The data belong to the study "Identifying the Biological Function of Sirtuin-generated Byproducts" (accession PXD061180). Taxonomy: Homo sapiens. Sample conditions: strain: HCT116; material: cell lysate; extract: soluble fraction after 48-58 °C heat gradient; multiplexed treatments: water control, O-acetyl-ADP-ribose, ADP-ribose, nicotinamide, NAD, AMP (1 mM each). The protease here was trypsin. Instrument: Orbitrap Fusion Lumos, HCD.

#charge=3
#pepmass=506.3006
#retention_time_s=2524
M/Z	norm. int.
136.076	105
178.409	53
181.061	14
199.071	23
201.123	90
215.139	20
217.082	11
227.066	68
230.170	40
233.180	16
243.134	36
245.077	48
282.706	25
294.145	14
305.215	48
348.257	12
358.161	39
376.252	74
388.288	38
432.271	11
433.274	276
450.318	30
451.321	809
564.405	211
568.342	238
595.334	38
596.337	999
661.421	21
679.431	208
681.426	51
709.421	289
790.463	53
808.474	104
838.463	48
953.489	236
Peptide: (+304.21)-AGYIEDLK(+304.21)
Confidence: confident
Chemical formula: C57[13C]14H115N11[15N]4O20 | Calculated mass: 1515.8794 Da | Bonds covered: 7 of 7 | Species: Homo sapiens | Neutral mass: 1515.880 Da | Specificity: one end was not made by the enzyme | Residues whose order the peaks leave open: none
Fragment annotation: 596.337 = b3 | 451.321 = y1 | 709.421 = b4 | 433.274 = b2 | 568.342 = a3 | 953.489 = b6 | 564.405 = y2 | 679.431 = y3 | 136.076 = immonium Y | 808.474 = y4 | 376.252 = b1 | 227.066 = internal-ED-H2O | 790.463 = y4-H2O | 681.426 = a4 | 838.463 = b5 | 245.077 = internal-ED | 305.215 = tag ion | 358.161 = internal-IED | 243.134 = internal-IE | 282.706 = y2^2 | 661.421 = y3-H2O | 215.139 = internal-IE-CO | 348.257 = a1 | 217.082 = internal-ED-CO